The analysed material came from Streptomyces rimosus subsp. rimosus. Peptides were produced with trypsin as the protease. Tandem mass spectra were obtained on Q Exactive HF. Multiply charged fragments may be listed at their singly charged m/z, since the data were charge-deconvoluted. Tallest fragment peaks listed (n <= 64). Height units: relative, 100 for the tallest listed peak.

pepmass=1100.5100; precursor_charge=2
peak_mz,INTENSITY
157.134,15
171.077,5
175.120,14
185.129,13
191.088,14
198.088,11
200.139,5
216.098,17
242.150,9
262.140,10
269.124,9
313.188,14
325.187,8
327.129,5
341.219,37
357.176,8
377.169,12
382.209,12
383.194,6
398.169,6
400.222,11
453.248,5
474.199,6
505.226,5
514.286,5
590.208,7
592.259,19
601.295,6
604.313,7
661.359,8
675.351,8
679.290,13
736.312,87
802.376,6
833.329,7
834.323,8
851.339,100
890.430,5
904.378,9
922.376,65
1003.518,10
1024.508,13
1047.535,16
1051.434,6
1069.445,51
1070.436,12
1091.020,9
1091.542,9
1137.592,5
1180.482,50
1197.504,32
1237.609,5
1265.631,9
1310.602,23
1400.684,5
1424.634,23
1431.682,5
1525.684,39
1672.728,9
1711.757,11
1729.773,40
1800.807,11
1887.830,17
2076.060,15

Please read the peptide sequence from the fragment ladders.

A neutral mass of 2199.005 Da follows from the precursor at m/z 1100.5100 with charge 2+.

Here is the y series, read from the C-terminus and starting from water plus a proton (19.018):
y2 262.140: +243.122 = a gap that fits D + K, or R + S (order open)
y3 377.169: +115.029 = D
y4 505.226: +128.057 = Q
y5 592.259: +87.033 = S
y6 679.290: +87.031 = S
y7 736.312: +57.022 = G
y8 851.339: +115.027 = tentatively D
y9 922.376: +71.037 = A
y10 1069.445: +147.069 = F
y11 1197.504: +128.059 = Q
y13 1424.634: +227.130 = a gap that fits A + R, or L/I + N, or Q + V (order open)
y14 1525.684: +101.050 = T
y16 1729.773: +204.089 = a gap that fits F + G (order open)
y17 1800.807: +71.034 = A
y18 1887.830: +87.023 = S
MH+ minus the last y ion: 312.18 = tentatively R + R

The b series is read from the N-terminus and starts from a proton (1.007):
b2 185.129: +184.122 = a gap that fits A + L/I (order open)
b3 313.188: +128.059 = Q
b4 400.222: +87.034 = S
b? 675.351: +275.129 = a gap that fits F + Q, or K + M(+15.99) (order open)
b? 890.430: +215.079 = a gap that fits N + T, or Q + S (order open)
b? 1003.518: +113.088 = L/I

Given the precursor mass, the b ion at 890.430 and the y ion at 1424.634 break bonds that are 114.04 apart: N

Putting the steps together: [gap 184.122]QSA[gap 204.089]TNLQFA[gap 115.027]GSSQD[gap 243.122]. This is not a full sequence. L = Leu or Ile.

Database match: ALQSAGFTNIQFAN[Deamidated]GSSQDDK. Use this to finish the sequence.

184.122: AL, 184.121 by calculation
204.089: GF, 204.090 by calculation
115.027: N[Deamidated], 115.027 by calculation
243.122: DK, 243.122 by calculation
The peptide's calculated mass is 2199.008 Da.

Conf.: high
Annotated peaks: a2 (157.13), b2 (185.13), internal QS-H2O (198.09), internal QS (216.10), internal LQ (242.15), y2 (262.14), b3 (313.19), y3 (377.17), b4-H2O (382.21), b4-NH3 (383.19), b4 (400.22), b5-H2O (453.25), y4 (505.23), y5 (592.26), b7 (675.35), y6 (679.29), y7 (736.31), y8-H2O (833.33), y8 (851.34), b9 (890.43), y9 (922.38), b10 (1003.52), y10-H2O (1051.43), y10 (1069.45), y11-NH3 (1180.48), y11 (1197.50), y13 (1424.63), y14 (1525.68), y16-H2O (1711.76), y16 (1729.77), y17 (1800.81), y18 (1887.83)